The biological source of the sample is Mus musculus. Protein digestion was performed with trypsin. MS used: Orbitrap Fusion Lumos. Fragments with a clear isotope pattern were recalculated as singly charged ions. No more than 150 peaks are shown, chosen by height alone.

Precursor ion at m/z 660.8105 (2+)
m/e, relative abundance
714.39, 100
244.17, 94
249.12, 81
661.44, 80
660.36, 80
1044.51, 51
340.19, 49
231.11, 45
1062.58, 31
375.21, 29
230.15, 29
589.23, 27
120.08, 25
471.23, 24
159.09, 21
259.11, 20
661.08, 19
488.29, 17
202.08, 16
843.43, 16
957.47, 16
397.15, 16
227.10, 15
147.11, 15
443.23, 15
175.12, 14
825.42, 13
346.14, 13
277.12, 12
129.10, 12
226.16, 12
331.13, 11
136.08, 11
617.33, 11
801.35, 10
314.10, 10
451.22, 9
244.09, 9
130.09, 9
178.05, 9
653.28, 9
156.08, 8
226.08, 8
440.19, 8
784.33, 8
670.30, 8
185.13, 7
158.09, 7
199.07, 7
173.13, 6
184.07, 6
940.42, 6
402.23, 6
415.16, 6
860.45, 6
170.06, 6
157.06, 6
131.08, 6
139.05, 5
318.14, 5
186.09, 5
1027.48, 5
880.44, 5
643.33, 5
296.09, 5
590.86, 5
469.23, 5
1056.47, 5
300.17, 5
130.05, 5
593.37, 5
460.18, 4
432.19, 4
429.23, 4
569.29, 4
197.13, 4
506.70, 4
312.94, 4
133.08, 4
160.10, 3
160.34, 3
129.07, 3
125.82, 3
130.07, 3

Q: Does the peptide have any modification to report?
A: Nope.

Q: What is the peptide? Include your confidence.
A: EFSNEPELMPK
Assignment confidence: almost certain

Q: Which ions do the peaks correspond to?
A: immonium F 120.08; y1-18 129.10; y1-17 130.09; y1 147.11; internal-SN-18 184.07; internal-SN 202.08; internal-NE-18 226.08; y2-18 226.16; internal-EP 227.10; internal-NE 244.09; y2 244.17; a2 249.12; b2-18 259.11; b2 277.12; internal-SNE 331.13; internal-PEL 340.19; b3-18 346.14; y3 375.21; b4-18 460.18; internal-EPEL 469.23; internal-PELM 471.23; y4 488.29; b5-18 589.23; y5 617.33; y6 714.39; y7-18 825.42; y7 843.43; y8 957.47; y9-17 1027.48; y9 1044.51

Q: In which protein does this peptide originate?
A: Inner centromere protein (Incenp, Q9WU62), residues 48 to 58.

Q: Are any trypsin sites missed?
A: None were missed.

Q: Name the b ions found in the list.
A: b2.

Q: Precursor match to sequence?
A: -0.2 ppm, based on a calculated m/z of 660.8107.